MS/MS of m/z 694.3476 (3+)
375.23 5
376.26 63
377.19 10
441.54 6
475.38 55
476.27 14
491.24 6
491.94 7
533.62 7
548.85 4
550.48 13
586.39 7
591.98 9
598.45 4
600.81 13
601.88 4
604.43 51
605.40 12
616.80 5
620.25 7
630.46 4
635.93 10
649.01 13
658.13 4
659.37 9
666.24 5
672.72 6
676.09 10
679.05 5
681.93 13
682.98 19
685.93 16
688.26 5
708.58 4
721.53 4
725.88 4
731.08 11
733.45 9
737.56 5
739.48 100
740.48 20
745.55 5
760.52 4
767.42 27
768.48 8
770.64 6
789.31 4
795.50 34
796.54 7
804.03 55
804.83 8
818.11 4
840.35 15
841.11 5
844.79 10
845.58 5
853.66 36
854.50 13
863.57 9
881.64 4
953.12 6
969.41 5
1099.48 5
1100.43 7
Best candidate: (+229.16)-VC(+57.02)MFSNMTNYEVK(+229.16) (prob. 99%)
Calculated mass: 2080.0197 Da; Precursor mass error: +0.6 ppm; Bonds covered: 6 of 12; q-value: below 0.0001; Protein: SH3 domain-binding protein 4 (SH3BP4, Q9P0V3); Order not fixed by the main ion series: V1-M3, F4-M7, N9-Y10
Fragment ions:
375.23 5 ?
376.26 63 y1
377.19 10 y1 iso1
441.54 6 ?
475.38 55 y2
476.27 14 y2 iso1
491.24 6 ?
491.94 7 y6 2+
533.62 7 ?
548.85 4 ?
550.48 13 b7 2+
586.39 7 y3-H2O
591.98 9 b8-H2O 2+
598.45 4 ?
600.81 13 b8 2+
601.88 4 ?
604.43 51 y3
605.40 12 y3 iso1
616.80 5 ?
620.25 7 b3
630.46 4 ?
635.93 10 ?
649.01 13 b9-H2O 2+ or y9-H2O 2+
658.13 4 ?
659.37 9 ?
666.24 5 ?
672.72 6 ?
676.09 10 ?
679.05 5 ?
681.93 13 ?
682.98 19 ?
685.93 16 ?
688.26 5 ?
708.58 4 ?
721.53 4 ?
725.88 4 ?
731.08 11 ?
733.45 9 ?
737.56 5 ?
739.48 100 b10 2+
740.48 20 ?
745.55 5 ?
760.52 4 ?
767.42 27 b4 or y4
768.48 8 ?
770.64 6 ?
789.31 4 ?
795.50 34 ?
796.54 7 ?
804.03 55 b11 2+
804.83 8 ?
818.11 4 ?
840.35 15 ?
841.11 5 ?
844.79 10 ?
845.58 5 ?
853.66 36 b12 2+
854.50 13 ?
863.57 9 y5-H2O
881.64 4 y5
953.12 6 ?
969.41 5 ?
1099.48 5 b7
1100.43 7 ?

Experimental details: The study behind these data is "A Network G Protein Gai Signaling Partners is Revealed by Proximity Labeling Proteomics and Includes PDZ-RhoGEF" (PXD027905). Source organism: Homo sapiens. Digestion protease: trypsin. Acquired on Orbitrap Fusion with CID. Fragment tolerance: 0.5 m/z.